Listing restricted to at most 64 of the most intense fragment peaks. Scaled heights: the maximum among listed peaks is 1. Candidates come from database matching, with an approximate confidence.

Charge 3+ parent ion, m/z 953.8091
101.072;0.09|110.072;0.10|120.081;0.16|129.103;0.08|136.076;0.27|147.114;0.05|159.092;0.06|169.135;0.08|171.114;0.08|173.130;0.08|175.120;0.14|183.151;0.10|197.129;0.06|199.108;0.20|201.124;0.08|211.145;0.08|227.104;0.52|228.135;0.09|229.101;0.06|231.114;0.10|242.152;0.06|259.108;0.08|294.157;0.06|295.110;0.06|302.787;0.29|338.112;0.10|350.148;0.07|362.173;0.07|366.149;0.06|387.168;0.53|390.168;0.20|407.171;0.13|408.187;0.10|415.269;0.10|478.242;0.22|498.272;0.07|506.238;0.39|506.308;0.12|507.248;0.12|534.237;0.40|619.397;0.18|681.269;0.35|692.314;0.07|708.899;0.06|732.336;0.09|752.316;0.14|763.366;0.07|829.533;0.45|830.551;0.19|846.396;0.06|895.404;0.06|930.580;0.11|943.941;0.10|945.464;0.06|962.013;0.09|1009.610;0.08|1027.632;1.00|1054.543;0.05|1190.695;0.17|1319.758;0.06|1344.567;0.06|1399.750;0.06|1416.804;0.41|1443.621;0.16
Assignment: (pyro)-QFQFM(ox)AWPDHGVPEYPTPILAFLR (prob. 0.99)
Mods: cyclisation to pyroglutamate on the N-terminus and oxidation on M5 | Chemical formula: C138H191N31O34S | Calculated monoisotopic mass: 2858.3890 Da | Explained intensity: 78% | Backbone bonds with an ion: 15 of 23 | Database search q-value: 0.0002 | Residues whose order the peaks leave open: Q1-F2, W7-G11, P18-I19, A21-L23
Annotation:
101.072;0.09 (Q immonium)|110.072;0.10 (H immonium)|120.081;0.16 (F immonium)|129.103;0.08 (unknown)|136.076;0.27 (Y immonium)|147.114;0.05 (unknown)|159.092;0.06 (W immonium)|169.135;0.08 (internal VP-CO)|171.114;0.08 (internal PT-CO)|173.130;0.08 (unknown)|175.120;0.14 (y(1))|183.151;0.10 (internal PI-CO)|197.129;0.06 (internal VP)|199.108;0.20 (internal PT)|201.124;0.08 (unknown)|211.145;0.08 (internal PI)|227.104;0.52 (internal PE)|228.135;0.09 (unknown)|229.101;0.06 (unknown)|231.114;0.10 (a(2))|242.152;0.06 (unknown)|259.108;0.08 (b(2))|294.157;0.06 (internal HGV)|295.110;0.06 (internal FM(ox))|302.787;0.29 (unknown)|338.112;0.10 (unknown)|350.148;0.07 (internal PDH)|362.173;0.07 (internal YPT)|366.149;0.06 (internal FM(ox)A)|387.168;0.53 (b(3))|390.168;0.20 (internal PEY)|407.171;0.13 (internal PDHG)|408.187;0.10 (unknown)|415.269;0.10 (y(7)++)|478.242;0.22 (unknown)|498.272;0.07 (unknown)|506.238;0.39 (a(4))|506.308;0.12 (y(4))|507.248;0.12 (unknown)|534.237;0.40 (b(4))|619.397;0.18 (y(5))|681.269;0.35 (b(5))|692.314;0.07 (unknown)|708.899;0.06 (y(12)++)|732.336;0.09 (unknown)|752.316;0.14 (b(6))|763.366;0.07 (unknown)|829.533;0.45 (y(7))|830.551;0.19 (unknown)|846.396;0.06 (unknown)|895.404;0.06 (unknown)|930.580;0.11 (y(8))|943.941;0.10 (unknown)|945.464;0.06 (unknown)|962.013;0.09 (unknown)|1009.610;0.08 (y(9)-H2O)|1027.632;1.00 (y(9))|1054.543;0.05 (y(18)++)|1190.695;0.17 (y(10))|1319.758;0.06 (y(11))|1344.567;0.06 (b(11))|1399.750;0.06 (y(12)-NH3)|1416.804;0.41 (y(12))|1443.621;0.16 (b(12))

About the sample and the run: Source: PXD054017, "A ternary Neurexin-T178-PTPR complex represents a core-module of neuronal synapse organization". The study covers Mus musculus and Rattus norvegicus. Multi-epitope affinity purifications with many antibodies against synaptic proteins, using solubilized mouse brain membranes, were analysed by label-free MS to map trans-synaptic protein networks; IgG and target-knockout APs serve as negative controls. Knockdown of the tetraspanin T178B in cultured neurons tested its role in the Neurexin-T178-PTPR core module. Digestion of the proteins employed trypsin. Acquired with HCD fragmentation.